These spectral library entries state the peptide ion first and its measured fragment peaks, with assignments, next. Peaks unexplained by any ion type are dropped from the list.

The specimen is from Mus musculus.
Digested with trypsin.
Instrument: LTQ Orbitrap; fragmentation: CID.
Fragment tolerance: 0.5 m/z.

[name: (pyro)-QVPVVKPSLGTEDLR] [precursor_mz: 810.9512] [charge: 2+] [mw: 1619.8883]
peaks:
288.36:0.102 "y2"
308.25:0.034 "b3"
379.30:0.080 "a4"
407.26:0.171 "b4"
408.37:0.038 "b4 iso1"
478.39:0.048 "a5"
506.24:0.060 "b5"
558.47:0.072 "y10²⁺"
690.37:0.041 "y6"
706.20:0.258 "y13²⁺"
987.57:1.000 "y9"
1115.49:0.174 "y10"
1116.56:0.144 "y10 iso1"
1214.78:0.030 "y11"
1333.73:0.228 "b13"
1334.68:0.143 "b13 iso1"
Confidence: near certain

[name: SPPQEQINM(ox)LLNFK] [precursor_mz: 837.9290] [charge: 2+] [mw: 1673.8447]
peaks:
408.38:0.093 "y3"
521.49:0.092 "y4"
634.56:0.101 "y5"
746.14:1.000 "y12²⁺"
780.53:0.120 "b7"
781.58:0.149 "y6"
794.66:0.425 "y13²⁺"
829.07:0.268 "p-H2O²⁺"
895.62:0.242 "y7"
896.70:0.082 "y7 iso1"
1041.57:0.088 "b9"
1136.68:0.099 "y9"
1265.79:0.113 "y10"
1266.75:0.100 "y10 iso1"
1267.71:0.147 "b11"
1381.63:0.093 "b12"
1490.79:0.220 "y12"
1491.80:0.121 "y12 iso1"
Confidence: near certain

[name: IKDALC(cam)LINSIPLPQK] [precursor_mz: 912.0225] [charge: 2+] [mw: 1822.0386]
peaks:
372.30:0.355 "y3"
541.30:0.082 "b5"
582.38:0.869 "y5"
583.36:0.125 "y5 iso1"
695.45:0.135 "y6"
701.52:0.234 "b6"
782.48:0.150 "y7"
814.55:0.171 "b7"
879.50:0.142 "y8-NH3"
896.69:0.323 "y8"
897.62:0.174 "y8 iso1"
927.65:0.220 "b8"
1009.73:0.276 "y9"
1041.79:0.141 "b9"
1122.57:0.294 "y10"
1123.61:0.112 "y10 iso1"
1128.60:0.115 "b10"
1223.62:0.256 "b11-H2O"
1224.67:0.134 "b11-H2O iso1"
1241.67:1.000 "b11"
1242.75:0.233 "b11 iso1"
1282.80:0.294 "y11"
1283.87:0.115 "y11 iso1"
1395.82:0.118 "y12"
1451.84:0.602 "b13"
1452.88:0.199 "b13 iso1"
Confidence: near certain